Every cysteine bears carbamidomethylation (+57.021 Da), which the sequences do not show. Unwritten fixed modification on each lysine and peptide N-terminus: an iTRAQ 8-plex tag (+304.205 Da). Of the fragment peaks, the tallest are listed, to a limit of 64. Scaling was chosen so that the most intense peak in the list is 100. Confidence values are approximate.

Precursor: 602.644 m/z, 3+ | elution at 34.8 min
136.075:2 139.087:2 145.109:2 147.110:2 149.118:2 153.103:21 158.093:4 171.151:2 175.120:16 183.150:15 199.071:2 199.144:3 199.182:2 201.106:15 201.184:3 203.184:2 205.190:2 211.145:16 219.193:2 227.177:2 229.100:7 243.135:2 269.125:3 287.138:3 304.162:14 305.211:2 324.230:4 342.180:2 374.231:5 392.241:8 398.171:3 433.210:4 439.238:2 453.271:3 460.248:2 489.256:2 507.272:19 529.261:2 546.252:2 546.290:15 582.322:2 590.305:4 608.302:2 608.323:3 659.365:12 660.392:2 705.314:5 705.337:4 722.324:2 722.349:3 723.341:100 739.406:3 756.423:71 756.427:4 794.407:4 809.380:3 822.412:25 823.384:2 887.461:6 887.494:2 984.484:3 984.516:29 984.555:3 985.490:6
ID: SDTDVPMPLIEER
ID confidence: confident
Lower-ranked matches: none
PTMs: only the fixed ones; Formula: C70[13C]7H128N19[15N]O27S; Theoretical neutral mass: 1804.9184 Da; Intensity explained: 67%; Backbone bonds with an ion: 12 of 12; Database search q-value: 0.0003; Organism: Felis catus; Precursor neutral mass: 1804.910 Da; Residues whose order the peaks leave open: none
Labelled peaks: y1-NH3 158.093, y1 175.120, PL-CO internal 183.150, LI-CO internal 199.182, PM-CO internal 201.106, PL internal 211.145, LI internal 227.177, PM internal 229.100, IE internal 243.135, y2-NH3 287.138, y2 304.162, tag ion 305.211, PLI internal 324.230, b1 392.241, y3 433.210, PMPL internal 439.238, PLIE internal 453.271, b2-H2O 489.256, b2 507.272, y4-NH3 529.261, y4 546.290, b3-H2O 590.305, b3 608.323, y5 659.365, b4-H2O 705.337, b4 723.341, y6-NH3 739.406, y6 756.427, b5 822.412, y7 887.461, y8 984.516

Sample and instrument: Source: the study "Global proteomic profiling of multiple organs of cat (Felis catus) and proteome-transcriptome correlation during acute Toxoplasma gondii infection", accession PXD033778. Species: Felis catus. The sample: time: 7 days post-infection. Proteins were cut into peptides with trypsin. Which instrument? TripleTOF 5600.